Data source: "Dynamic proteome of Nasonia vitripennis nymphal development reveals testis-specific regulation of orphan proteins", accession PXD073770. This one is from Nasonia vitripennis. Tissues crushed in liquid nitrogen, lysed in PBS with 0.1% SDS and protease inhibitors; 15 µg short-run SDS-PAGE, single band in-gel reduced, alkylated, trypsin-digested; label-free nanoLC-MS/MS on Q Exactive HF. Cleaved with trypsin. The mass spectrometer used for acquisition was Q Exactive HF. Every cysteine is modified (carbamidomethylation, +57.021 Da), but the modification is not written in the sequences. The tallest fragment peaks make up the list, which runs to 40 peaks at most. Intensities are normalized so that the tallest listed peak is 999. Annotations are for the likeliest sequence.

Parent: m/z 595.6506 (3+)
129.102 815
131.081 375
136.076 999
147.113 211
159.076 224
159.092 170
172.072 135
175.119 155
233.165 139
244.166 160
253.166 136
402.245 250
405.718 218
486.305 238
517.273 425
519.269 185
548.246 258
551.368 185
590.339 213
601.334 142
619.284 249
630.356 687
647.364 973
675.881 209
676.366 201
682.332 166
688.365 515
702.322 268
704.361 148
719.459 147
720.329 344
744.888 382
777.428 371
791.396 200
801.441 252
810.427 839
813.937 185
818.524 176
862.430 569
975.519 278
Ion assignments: {"y1 +K": 147.113, "y4 +TWR": 590.339, "y5 +G": 647.364, "y6 +Y": 810.427, "y6²⁺": 405.718, "y11²⁺": 675.881, "y13²⁺ +FE": 813.937, "b2 +SA": 159.076, "b6": 676.366, "b7 +D": 791.396, "b8 +A": 862.430, "b9 +L": 975.519, "y1-H2O": 129.102, "a2": 131.081, "immonium Y": 136.076, "immonium W": 159.092}
Best candidate: SAFEKLDALYGTWRK [0.99]
Elemental formula: C83H125N21O23
Matched intensity: 52%
Backbone bonds with an ion: 9 of 14
Protein's organism: Nasonia vitripennis
Measured neutral mass: 1783.930 Da